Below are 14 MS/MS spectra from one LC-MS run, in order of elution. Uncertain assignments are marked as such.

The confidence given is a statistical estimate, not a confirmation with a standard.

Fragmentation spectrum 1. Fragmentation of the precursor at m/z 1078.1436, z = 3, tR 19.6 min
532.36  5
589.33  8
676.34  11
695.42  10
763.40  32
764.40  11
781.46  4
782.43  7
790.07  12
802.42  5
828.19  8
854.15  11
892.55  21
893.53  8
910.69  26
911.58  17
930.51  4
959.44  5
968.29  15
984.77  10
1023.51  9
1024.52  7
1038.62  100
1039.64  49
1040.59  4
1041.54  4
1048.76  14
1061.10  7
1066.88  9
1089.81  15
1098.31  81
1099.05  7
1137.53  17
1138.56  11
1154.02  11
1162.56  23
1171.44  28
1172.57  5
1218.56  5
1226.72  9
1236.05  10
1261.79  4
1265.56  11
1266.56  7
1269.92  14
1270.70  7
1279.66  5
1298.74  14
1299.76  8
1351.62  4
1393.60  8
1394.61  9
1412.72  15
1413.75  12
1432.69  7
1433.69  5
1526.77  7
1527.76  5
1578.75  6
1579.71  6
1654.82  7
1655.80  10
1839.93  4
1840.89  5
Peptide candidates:
#1 (tmt)-QSSYSQQPYNNQGQQQNMESSGS(fo)QGGR - favoured
#2 (tmt)-QSSYSQQPYNNQGQQQNMESS(fo)GSQGGR - outside chance
Peak identities (top candidate): y(6) (589.33); y(7) (676.34); y(8) (763.40); y(10) (1023.51); y(11) (1137.53); y(12) (1265.56); y(13) (1393.60); y(15) (1578.75); y(15)^2 (790.07); y(16)^2 (854.15); y(18)^2 (968.29); y(20)^2 (1098.31); y(23)^2 (1269.92); y(25)^2 (1394.61); b(4) (695.42); b(5) (782.43); b(7) (1038.62); b(9) (1298.74); b(10) (1412.72); b(11) (1526.77); b(12) (1654.82); b(12)^2 (828.19); b(14) (1839.93); b(15)^2 (984.77); b(16)^2 (1048.76); b(18)^2 (1171.44); y(9) or b(6)-H2O (892.55); y(10) iso1 (1024.52); b(7) iso1 (1039.64); y(11) iso1 (1138.56); y(12) iso1 (1266.56); b(9) iso1 (1299.76); b(10) iso1 (1413.75); b(11) iso1 (1527.76); y(15) iso1 (1579.71); b(14) iso1 (1840.89)

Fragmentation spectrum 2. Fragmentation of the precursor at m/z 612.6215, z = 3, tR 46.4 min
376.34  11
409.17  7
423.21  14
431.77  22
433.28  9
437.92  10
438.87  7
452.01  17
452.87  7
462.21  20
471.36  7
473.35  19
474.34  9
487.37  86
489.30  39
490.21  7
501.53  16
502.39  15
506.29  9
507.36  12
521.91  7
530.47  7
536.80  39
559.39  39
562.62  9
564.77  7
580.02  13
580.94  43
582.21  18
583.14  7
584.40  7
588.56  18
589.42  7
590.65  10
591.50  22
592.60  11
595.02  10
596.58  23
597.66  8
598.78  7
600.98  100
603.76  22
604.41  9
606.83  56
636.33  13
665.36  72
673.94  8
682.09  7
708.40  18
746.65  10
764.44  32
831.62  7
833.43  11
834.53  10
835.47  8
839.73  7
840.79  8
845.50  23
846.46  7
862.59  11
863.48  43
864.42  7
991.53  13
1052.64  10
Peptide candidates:
#1 (tmt)-DEFSHQVQEW(diox)NR - probable
Source protein: Transcription elongation factor SPT6 (SUPT6H, Q7KZ85) | Protein positions: 696-707
Peak identities: y(3) (507.36); y(4) (636.33); y(5) (764.44); y(6) (863.48); y(7) (991.53); y(8)^2 (564.77); y(10)^2 (682.09); y(11)^2 (746.65); b(4) (708.40); b(5) (845.50); b(6)^2 (487.37); b(7)^2 (536.80); b(8)^2 (600.98); b(9)^2 (665.36); b(11)^2 (831.62); y(3)-H2O (489.30); b(5)^2 or y(6)-H2O^2 (423.21); precursor-H2O^3 (606.83); y(3)-H2O iso1 (490.21); y(6) iso1 (864.42)

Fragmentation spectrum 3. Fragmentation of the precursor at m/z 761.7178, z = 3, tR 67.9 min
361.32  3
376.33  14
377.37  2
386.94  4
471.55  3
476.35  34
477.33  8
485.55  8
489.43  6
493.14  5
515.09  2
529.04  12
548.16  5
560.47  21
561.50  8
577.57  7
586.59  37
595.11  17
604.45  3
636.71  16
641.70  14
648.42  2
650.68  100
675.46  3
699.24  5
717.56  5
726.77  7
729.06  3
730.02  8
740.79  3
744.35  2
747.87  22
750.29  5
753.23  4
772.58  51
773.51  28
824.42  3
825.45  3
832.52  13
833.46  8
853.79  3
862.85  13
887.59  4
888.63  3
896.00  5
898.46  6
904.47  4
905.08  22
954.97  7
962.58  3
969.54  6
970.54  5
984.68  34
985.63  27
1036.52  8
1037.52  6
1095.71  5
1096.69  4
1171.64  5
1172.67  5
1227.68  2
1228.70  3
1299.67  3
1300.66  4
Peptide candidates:
#1 (tmt)-MN(deam)GALDHSDQPDPDAIK(tmt) - secure
Source protein: CUGBP Elav-like family member 2 (CELF2, O95319) | Protein positions: 25-41
Peak identities: y(1) (376.33); y(2) (489.43); y(3) (560.47); y(4) (675.46); y(5) (772.58); y(6) (887.59); y(7) (984.68); y(9) (1227.68); y(15)^2 (904.47); b(1) (361.32); b(2) (476.35); b(4) (604.45); b(6) (832.52); b(7) (969.54); b(7)^2 (485.55); b(8)^2 (529.04); b(9) (1171.64); b(9)^2 (586.59); b(10) (1299.67); b(10)^2 (650.68); b(14)^2 (862.85); y(8)-NH3 (1095.71); y(16)^3 or b(10)-H2O^2 (641.70); y(1) iso1 (377.37); b(2) iso1 (477.33); y(3) iso1 (561.50); y(5) iso1 (773.51); b(6) iso1 (833.46); y(6) iso1 (888.63); b(7) iso1 (970.54); y(8)-NH3 iso1 (1096.69)

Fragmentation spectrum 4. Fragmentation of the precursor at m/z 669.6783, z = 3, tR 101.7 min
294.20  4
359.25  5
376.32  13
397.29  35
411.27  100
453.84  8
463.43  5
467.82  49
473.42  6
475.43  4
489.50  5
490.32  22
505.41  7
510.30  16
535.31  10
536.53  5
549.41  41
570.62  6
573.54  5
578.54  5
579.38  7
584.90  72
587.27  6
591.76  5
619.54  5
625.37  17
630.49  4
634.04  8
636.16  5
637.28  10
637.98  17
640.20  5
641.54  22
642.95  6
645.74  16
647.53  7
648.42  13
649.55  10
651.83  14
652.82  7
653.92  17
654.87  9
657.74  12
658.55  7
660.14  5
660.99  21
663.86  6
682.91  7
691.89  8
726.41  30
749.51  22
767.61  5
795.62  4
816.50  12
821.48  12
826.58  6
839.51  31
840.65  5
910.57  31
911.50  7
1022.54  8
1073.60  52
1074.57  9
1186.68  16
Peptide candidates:
#1 (tmt)-EMPPHIYAITDTAYR - secure
Source protein: Myosin-9 (MYH9, P35579) | Protein positions: 145-159
Peak identities: y(4) (510.30); y(5) (625.37); y(6) (726.41); y(7) (839.51); y(8) (910.57); y(9) (1073.60); y(10) (1186.68); b(1) (359.25); b(2) (490.32); b(3) (587.27); b(5) (821.48); b(5)^2 (411.27); b(6)^2 (467.82); b(7)^2 (549.41); b(8)^2 (584.90); b(9)^2 (641.54); b(10)^2 (691.89); b(11)^2 (749.51); b(10)-H2O^2 (682.91); b(13)-H2O^2 (826.58); y(7) iso1 (840.65); y(8) iso1 (911.50); y(9) iso1 (1074.57)

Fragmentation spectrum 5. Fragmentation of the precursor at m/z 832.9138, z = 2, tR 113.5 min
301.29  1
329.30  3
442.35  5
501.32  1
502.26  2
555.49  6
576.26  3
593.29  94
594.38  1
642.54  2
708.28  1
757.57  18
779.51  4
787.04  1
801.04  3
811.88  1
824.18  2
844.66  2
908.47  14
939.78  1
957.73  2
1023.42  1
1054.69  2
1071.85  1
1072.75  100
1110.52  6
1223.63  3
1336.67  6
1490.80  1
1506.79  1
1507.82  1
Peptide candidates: unidentified

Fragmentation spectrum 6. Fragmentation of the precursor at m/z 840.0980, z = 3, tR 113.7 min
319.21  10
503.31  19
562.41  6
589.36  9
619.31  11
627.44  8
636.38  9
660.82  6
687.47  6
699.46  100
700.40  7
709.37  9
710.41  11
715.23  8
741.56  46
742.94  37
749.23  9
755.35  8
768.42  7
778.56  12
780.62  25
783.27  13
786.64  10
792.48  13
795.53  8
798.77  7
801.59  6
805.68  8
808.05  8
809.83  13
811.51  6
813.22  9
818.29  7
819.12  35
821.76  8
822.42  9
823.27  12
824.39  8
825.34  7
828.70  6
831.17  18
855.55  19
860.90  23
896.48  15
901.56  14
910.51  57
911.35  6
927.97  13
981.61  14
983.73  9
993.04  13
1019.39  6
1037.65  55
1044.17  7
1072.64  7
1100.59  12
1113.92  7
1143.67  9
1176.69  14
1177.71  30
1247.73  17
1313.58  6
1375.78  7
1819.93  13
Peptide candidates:
#1 (tmt)-SEYTQ(deam)PTPIQC(cam)QGVPVALSGR - probable
Source protein: ATP-dependent RNA helicase DDX42 (DDX42, Q86XP3) | Protein positions: 271-291
Peak identities: y(3) (319.21); y(5) (503.31); y(7) (699.46); y(9) (855.55); y(10) (983.73); y(11) (1143.67); y(12)^2 (636.38); y(14)^2 (741.56); b(4) (710.41); b(9) (1247.73); b(10) (1375.78); b(11)^2 (768.42); b(13)^2 (860.90); b(14) (1819.93); b(14)^2 (910.51); b(17)^2 (1044.17); b(18)^2 (1100.59); y(12)-H2O^2 (627.44); b(5)-NH3 (822.42); b(7)-H2O (1019.39); b(14)-H2O^2 (901.56); a(5) (811.51); y(7) iso1 (700.40)

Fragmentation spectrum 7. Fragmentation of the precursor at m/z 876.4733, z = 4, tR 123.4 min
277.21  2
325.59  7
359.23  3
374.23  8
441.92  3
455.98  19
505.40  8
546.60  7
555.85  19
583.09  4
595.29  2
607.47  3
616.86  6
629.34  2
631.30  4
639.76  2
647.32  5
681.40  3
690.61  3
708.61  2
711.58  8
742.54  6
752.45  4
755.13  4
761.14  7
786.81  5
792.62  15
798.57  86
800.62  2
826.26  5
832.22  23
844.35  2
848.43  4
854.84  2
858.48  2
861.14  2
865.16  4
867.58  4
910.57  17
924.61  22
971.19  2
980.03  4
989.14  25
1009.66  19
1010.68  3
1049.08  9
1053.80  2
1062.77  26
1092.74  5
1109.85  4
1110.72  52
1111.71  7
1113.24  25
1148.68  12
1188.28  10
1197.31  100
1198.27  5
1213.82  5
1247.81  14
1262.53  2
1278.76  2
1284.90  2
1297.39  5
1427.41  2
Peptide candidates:
#1 (tmt)-EPPPPYVTPATFETPEVHAGTGVVGNK(tmt)PR - secure
Source protein: Splicing factor ESS-2 homolog (ESS2, Q96DF8) | Protein positions: 97-125
Peak identities: y(5) (800.62); y(10) (1213.82); y(10)^2 (607.47); y(11) (1284.90); y(12)^2 (711.58); y(13)^2 (761.14); y(16)^2 (924.61); y(17)^2 (989.14); y(18)^2 (1062.77); y(19)^2 (1113.24); y(20)^2 (1148.68); y(21)^2 (1197.31); y(21)^3 (798.57); y(22)^2 (1247.81); y(22)^3 (832.22); y(23)^2 (1297.39); y(25)^2 (1427.41); y(28)^3 (1049.08); b(1) (359.23); b(6) (910.57); b(6)^2 (455.98); b(7) (1009.66); b(8)^2 (555.85); b(10) (1278.76); y(21)-H2O^2 (1188.28); y(21)-H2O^3 (792.62); b(8)-H2O (1092.74); b(7) iso1 (1010.68)

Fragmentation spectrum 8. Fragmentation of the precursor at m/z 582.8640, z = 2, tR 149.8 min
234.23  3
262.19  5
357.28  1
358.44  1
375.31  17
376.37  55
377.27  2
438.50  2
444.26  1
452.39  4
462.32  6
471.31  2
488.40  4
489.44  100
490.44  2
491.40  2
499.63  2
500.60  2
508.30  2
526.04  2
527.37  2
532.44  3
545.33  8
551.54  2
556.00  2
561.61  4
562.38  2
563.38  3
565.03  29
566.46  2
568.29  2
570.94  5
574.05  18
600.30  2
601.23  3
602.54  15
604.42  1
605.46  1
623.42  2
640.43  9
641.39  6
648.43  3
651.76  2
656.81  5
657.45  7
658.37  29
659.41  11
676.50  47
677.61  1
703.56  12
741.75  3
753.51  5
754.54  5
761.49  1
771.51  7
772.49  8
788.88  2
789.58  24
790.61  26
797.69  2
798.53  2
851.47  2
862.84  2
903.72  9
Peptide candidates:
#1 NFLSTLIK(tmt) - secure
Source protein: Transcription initiation factor TFIID subunit 4 (TAF4, O00268) | Protein positions: 598-605
Peak identities: y(1) (376.37); y(2) (489.44); y(3) (602.54); y(4) (703.56); y(5) (790.61); y(6) (903.72); y(6)^2 (452.39); b(2) (262.19); b(3) (375.31); b(4) (462.32); b(5) (563.38); b(6) (676.50); b(7) (789.58); b(5)-H2O (545.33); b(6)-H2O (658.37); b(7)-H2O (771.51); b(7)-NH3 (772.49); a(2) (234.23); a(6) (648.43); precursor-H2O^2 (574.05); y(1) iso1 (377.27); y(2) iso1 (490.44); b(6) iso1 (677.61)

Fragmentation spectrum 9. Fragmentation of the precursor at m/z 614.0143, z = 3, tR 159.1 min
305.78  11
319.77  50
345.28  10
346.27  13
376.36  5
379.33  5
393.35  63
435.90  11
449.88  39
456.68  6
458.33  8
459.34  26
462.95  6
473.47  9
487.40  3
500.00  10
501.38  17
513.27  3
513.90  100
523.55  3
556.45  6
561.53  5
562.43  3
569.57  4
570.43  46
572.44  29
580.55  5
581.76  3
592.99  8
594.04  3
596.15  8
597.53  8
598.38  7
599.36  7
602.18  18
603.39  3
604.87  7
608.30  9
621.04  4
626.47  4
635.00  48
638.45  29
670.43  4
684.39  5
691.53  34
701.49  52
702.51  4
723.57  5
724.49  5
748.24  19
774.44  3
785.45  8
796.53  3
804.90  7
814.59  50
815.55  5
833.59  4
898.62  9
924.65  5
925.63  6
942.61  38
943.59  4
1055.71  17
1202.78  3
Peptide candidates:
#1 (tmt)-N(deam)GVHFLQLELINGR - secure
Source protein: Guanine nucleotide-exchange factor SEC12 (PREB, Q9HCU5) | Protein positions: 43-56
Peak identities: y(3) (346.27); y(4) (459.34); y(5) (572.44); y(6) (701.49); y(7) (814.59); y(8) (942.61); y(9) (1055.71); y(10) (1202.78); y(10)^2 (602.18); y(11)^2 (670.43); b(1) (345.28); b(3) (501.38); b(4) (638.45); b(4)^2 (319.77); b(5) (785.45); b(5)^2 (393.35); b(6) (898.62); b(6)^2 (449.88); b(7)^2 (513.90); b(8)^2 (570.43); b(9)^2 (635.00); b(10)^2 (691.53); b(11)^2 (748.24); b(13)^2 (833.59); y(8)-H2O (924.65); y(8)-NH3 (925.63); a(3) (473.47); precursor-H2O^3 (608.30); y(6) iso1 (702.51); y(7) iso1 (815.55); y(8) iso1 (943.59)

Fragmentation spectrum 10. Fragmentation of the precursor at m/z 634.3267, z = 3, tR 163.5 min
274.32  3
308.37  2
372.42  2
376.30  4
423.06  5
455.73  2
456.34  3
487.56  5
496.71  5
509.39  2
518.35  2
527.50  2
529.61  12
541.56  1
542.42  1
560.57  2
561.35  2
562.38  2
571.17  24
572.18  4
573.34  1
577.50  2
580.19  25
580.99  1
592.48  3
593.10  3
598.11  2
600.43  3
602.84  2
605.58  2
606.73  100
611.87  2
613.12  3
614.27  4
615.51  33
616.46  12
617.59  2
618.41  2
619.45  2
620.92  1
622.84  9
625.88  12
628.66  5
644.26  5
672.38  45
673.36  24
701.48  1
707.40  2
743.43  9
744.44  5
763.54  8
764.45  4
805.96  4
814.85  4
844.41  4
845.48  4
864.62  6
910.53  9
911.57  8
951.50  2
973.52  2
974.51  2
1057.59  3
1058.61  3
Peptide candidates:
#1 (tmt)-QLEYFFTAGPDEVR - secure
Source protein: Obg-like ATPase 1 (OLA1, Q9NTK5) | Protein positions: 304-317
Peak identities: y(2) (274.32); y(6) (672.38); y(7) (743.43); y(7)^2 (372.42); y(8) (844.41); b(3) (600.43); b(5) (910.53); b(6) (1057.59); b(6)^2 (529.61); b(7)^2 (580.19); b(7)-H2O^2 (571.17); b(8)-H2O^2 (606.73); b(8)^2 or y(5) (615.51); b(4) or y(13)-H2O^2 (763.54); y(6) iso1 (673.36); y(7) iso1 (744.44)

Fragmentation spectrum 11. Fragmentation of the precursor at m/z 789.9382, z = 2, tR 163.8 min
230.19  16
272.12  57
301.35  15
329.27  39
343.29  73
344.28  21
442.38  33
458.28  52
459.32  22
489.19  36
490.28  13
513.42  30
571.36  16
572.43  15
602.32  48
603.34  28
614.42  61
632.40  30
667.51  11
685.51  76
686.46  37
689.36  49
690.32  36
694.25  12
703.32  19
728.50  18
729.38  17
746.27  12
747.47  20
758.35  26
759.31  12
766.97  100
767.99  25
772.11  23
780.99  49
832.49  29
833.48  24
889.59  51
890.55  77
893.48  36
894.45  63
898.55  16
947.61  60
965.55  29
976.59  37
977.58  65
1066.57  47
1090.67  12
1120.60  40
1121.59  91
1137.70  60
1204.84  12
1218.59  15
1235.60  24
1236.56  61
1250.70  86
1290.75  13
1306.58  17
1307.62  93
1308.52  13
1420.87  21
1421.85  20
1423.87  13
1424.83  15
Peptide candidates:
#1 (tmt)-VLATAFDT(fo)TLGGR - uncertain
#2 (tmt)-VLATAFDTT(fo)LGGR - uncertain
Source protein: Heat shock 70 kDa protein 4 (HSPA4, P34932) | Protein positions: 222-234
Peak identities (top candidate): y(6) (632.40); y(7) (747.47); y(8) (894.45); y(9) (965.55); y(10) (1066.57); y(11) (1137.70); y(12) (1250.70); b(1) (329.27); b(2) (442.38); b(3) (513.42); b(4) (614.42); b(5) (685.51); b(6) (832.49); b(7) (947.61); b(10) (1290.75); b(5)-H2O (667.51); a(1) (301.35); precursor-H2O^2 (780.99); b(5) iso1 (686.46)

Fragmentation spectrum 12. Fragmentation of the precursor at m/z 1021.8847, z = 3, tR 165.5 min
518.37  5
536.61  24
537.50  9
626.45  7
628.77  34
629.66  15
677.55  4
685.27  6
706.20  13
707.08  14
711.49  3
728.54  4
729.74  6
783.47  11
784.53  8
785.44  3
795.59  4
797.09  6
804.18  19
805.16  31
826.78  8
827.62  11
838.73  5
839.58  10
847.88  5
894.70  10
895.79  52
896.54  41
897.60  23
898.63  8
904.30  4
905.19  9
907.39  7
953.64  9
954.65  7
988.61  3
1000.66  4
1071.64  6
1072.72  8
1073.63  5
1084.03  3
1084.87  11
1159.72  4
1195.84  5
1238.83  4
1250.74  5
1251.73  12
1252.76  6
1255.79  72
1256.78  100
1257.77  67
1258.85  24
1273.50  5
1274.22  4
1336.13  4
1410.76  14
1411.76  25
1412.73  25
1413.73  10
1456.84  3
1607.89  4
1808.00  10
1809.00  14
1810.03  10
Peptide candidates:
#1 (tmt)-SNSPPALGPEAC(cam)PVSLPSPPEASTLK(tmt) isolated at M+2 - probable
#2 (tmt)-SN(deam)SPPALGPEAC(cam)PVSLPSPPEASTLK(tmt) isolated at M+1 - outside chance
Source protein: Sharpin (SHARPIN, Q9H0F6) | Protein positions: 129-154
Peak identities (top candidate): y(4) (677.55); y(8) (1071.64); y(8)^2 (536.61); y(10) (1255.79); y(10)^2 (628.77); y(12)^2 (728.54); y(14)^2 (826.78); b(3) (518.37); b(6) (783.47); b(8) (953.64); b(11) (1250.74); b(12) (1410.76); b(14)^2 (804.18); b(16)^2 (904.30); y(10)-NH3 (1238.83); b(8) iso1 (954.65)

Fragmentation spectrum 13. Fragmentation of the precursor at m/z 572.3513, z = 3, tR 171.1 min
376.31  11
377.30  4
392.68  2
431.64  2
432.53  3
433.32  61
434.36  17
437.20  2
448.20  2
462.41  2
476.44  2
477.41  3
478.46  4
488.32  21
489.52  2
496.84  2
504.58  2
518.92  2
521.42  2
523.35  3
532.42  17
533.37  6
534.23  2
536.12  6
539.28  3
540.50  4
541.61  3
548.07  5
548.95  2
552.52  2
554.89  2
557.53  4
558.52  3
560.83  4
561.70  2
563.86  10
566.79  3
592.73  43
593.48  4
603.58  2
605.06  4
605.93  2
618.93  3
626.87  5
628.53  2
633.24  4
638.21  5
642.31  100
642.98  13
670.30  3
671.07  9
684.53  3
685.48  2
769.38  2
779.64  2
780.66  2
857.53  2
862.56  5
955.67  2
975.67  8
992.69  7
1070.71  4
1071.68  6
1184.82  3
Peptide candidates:
#1 (tmt)-LIEVN(deam)GVDLVGK(tmt) - probable
Source protein: Partitioning defective 3 homolog (PARD3, Q8TEW0) | Protein positions: 511-522
Peak identities: y(1) (376.31); y(2) (433.32); y(3) (532.42); b(4) (684.53); b(7) (955.67); b(8) (1070.71); b(9)^2 (592.73); b(10)^2 (642.31); y(1) iso1 (377.30); y(2) iso1 (434.36); y(3) iso1 (533.37)

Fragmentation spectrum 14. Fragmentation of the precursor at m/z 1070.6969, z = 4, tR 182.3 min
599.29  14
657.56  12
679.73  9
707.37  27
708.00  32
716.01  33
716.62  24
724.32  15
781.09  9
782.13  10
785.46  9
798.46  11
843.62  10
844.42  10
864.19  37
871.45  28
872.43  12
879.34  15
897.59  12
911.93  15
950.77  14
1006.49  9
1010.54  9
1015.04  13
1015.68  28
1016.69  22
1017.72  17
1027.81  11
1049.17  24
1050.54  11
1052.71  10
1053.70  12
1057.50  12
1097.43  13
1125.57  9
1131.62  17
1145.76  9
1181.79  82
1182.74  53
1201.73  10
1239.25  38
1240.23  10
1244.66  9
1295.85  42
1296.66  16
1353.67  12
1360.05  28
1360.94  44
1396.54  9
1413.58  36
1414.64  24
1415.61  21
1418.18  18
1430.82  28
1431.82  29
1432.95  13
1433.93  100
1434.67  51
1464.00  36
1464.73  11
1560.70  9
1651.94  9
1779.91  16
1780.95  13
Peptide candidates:
#1 (tmt)-GGSLLC(cam)C(cam)ESC(cam)PAAFHPDC(cam)LNIEM(ox)PDGSWFC(cam)NDC(cam)R isolated at M+2 - favoured
#2 (tmt)-GGSLLC(cam)C(cam)ESC(cam)PAAFHPDC(cam)LN(deam)IEM(ox)PDGSWFC(cam)NDC(cam)R isolated at M+1 - outside chance
Source protein: Histone-lysine N-methyltransferase NSD2 (NSD2, O96028) | Protein positions: 840-873
Peak identities (top candidate): y(5) (724.32); y(6) (871.45); y(7) (1057.50); y(11) (1413.58); y(12) (1560.70); y(16)^2 (1015.68); y(19)^2 (1201.73); b(5) (657.56); b(10) (1353.67); b(19)^2 (1181.79); b(22)^2 (1360.05); y(11)-NH3 (1396.54); y(11)^2 or y(5)-NH3 (707.37); y(6) iso1 (872.43)

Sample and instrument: The sample was obtained from Homo sapiens. Protease: trypsin. Mass spectrometer: Orbitrap Fusion Lumos. Fragmentation method: CID. Fragment tolerance: 0.5 m/z.